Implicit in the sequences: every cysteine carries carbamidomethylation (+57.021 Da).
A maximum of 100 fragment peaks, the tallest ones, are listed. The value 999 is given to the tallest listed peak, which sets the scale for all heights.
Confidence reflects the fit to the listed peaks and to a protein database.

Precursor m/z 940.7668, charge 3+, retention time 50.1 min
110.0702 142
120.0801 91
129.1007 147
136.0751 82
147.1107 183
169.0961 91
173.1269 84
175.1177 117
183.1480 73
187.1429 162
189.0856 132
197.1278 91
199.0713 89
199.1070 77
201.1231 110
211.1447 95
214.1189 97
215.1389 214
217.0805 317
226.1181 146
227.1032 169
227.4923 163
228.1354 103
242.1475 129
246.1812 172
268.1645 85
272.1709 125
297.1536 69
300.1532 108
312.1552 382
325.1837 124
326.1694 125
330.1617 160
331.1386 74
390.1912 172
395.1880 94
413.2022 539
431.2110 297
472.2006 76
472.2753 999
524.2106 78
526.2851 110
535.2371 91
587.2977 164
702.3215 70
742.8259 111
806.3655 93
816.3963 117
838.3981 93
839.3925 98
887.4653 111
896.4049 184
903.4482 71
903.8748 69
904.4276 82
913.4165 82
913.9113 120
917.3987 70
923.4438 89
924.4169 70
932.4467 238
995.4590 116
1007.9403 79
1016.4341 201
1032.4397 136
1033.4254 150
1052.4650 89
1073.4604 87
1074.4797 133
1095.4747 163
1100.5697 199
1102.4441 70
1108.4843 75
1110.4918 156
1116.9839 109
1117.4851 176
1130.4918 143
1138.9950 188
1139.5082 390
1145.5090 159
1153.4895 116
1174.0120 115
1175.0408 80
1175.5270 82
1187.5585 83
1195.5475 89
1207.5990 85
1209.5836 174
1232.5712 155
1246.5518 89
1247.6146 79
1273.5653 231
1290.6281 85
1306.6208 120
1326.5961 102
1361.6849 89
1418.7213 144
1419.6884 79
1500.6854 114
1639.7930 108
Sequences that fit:
* DTLTISGTPEVTCVVVDVGHDDPEVK + a calcium ion in place of two protons (+37.947 Da) (site open)	90%
Protein: Ig-like domain-containing protein (A0A3Q1M3L6)
Assigned peaks:
imm(H) 110.07
y1-H2O 129.10
y1 147.11
a2 189.09
b2-H2O 199.07
b2 217.08
y2 246.18
b3-H2O 312.16
internal-PEV 326.17
b3 330.16
b4-H2O 413.20
b4 431.21
y4 472.28
b5-H2O 526.29
y5 587.30
y6 702.32
y7 839.39
y8 896.40
y9 995.46
y18-NH3++ 1007.94
y18++ 1016.43
y20++ 1095.47
b21-H2O++ 1108.48
y10 1110.49
b21++ 1117.49
y21-NH3++ 1130.49
y21++ 1139.00
y22++ 1195.55
y11 1209.58
y12-H2O 1290.63

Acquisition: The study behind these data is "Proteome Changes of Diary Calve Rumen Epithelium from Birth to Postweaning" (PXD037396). The sample derives from Bos taurus. Sample details: strain: Holstein; material: rumen epithelium. The digesting enzyme was trypsin. MS2 spectra: HCD, acquired on Q Exactive HF.